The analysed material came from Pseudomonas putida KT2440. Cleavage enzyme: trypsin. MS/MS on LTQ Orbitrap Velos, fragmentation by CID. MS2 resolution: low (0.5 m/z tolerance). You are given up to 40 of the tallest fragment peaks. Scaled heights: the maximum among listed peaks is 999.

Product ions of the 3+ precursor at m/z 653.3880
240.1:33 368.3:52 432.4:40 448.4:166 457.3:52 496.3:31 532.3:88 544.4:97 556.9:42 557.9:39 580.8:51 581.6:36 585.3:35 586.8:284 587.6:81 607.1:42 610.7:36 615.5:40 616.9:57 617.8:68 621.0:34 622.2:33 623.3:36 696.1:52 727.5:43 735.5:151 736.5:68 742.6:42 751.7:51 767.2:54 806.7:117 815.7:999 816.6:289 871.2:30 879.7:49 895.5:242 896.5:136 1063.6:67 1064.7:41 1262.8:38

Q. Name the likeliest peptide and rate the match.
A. AEKPAAKPAAKPAAAKPAAAK - almost certain

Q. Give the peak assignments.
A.
448.4,y10^2
457.3,y5
532.3,b11^2
544.4,y18^3
580.8,b12^2
585.3,y6
586.8,y19^3
696.1,y15^2
727.5,y8
742.6,b16-H2O^2
751.7,b16^2
767.2,y17^2
815.7,y18^2
879.7,y19^2
895.5,y10
896.5,y10 M+1
1063.6,b11
1064.7,b11 M+1
1262.8,y14

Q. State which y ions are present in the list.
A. y5, y6, y8, y10, y14, y15, y17, y18 and y19.

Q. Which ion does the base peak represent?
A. At m/z 815.7: y18^2, corresponding to the last 18 residues (PAAKPAAKPAAAKPAAAK), charge 2+.

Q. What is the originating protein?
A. Polyhydroxyalkanoate granule-associated protein GA2 (PP_5007, Q88D21), residues 189 to 209.